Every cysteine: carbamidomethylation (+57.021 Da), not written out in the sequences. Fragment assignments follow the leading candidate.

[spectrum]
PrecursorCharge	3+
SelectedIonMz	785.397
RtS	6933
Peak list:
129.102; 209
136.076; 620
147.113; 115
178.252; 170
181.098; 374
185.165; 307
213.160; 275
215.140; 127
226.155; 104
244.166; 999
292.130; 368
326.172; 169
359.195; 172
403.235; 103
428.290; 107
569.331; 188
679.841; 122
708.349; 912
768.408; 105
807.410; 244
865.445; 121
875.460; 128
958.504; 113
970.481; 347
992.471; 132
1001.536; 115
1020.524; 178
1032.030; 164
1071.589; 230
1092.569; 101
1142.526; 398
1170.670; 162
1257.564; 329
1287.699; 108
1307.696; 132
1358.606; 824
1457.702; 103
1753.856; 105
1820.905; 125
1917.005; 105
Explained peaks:
y1 147.113
y2 244.166
y3 359.195
y5 569.331
y8 958.504
y9 1071.589
y10 1170.670
y18++ 1032.030
b2 292.130
y1-H2O 129.102
y2-H2O 226.155
y17-NH3 1917.005
internal-PID 326.172
immonium Y 136.076
Candidate peptides: {"YQENAEALQHVLFNQPIDPK": "strong, 90%"}
Mods: none
Formula: C106H160N28O33
Calculated mass: 2353.1703 Da
Matched intensity: 38%
Cleavages seen: 8 of 19
Protein: glucuronosyltransferase (ugt-12, O01614)
Position in protein: 445-464
Protein's organism: Caenorhabditis elegans
Precursor neutral mass: 2353.169 Da
Order not fixed by the main ion series: Y1-Q2, E3-H10, F13-Q15, P16-I17
Likely also present: IVTDGDYVPWYSR, charge 2, m/z 785.88; its peaks: b2 213.160, y5 708.349, y7 970.481, y9 1142.526, y10 1257.564, y11 1358.606

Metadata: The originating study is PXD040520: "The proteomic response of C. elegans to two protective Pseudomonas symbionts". The sample originates from Caenorhabditis elegans. The peptides come from proteins digested with trypsin. Acquisition details: instrument Orbitrap Fusion Lumos, fragmentation HCD.